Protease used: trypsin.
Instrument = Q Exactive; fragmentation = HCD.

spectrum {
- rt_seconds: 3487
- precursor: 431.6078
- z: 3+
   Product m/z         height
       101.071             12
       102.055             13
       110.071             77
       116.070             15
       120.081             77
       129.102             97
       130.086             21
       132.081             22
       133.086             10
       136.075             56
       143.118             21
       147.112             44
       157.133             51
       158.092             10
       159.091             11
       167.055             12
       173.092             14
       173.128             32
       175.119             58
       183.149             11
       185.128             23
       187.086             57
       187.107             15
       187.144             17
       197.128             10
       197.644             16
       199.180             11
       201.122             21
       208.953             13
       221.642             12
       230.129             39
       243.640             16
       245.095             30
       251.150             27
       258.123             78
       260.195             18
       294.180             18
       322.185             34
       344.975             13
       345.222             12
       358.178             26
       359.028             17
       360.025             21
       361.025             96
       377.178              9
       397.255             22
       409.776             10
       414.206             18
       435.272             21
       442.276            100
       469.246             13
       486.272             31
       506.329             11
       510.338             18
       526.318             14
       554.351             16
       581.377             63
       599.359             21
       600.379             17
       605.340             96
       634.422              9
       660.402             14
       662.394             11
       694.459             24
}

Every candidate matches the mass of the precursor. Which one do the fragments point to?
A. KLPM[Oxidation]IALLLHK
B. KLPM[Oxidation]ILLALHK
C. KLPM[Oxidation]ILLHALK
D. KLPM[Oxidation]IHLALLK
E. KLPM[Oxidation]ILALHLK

KLPM[Oxidation]ILALHLK, option E. Count of matched b and y ions: 8 for A, 8 for B, 8 for C, 8 for D and 10 for E.

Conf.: very high
Annotation: immonium H 110.071; y1-H2O 129.102; y1-NH3 130.086; y1 147.112; b4^2+ 243.640; y2 260.195; int ALH 322.185; int LPM[Oxidation] 358.178; y3 397.255; int LALH 435.272; b4-NH3 469.246; b4 486.272; y4 510.338; y9^2+ 526.318; y5 581.377; b5 599.359; y6 694.459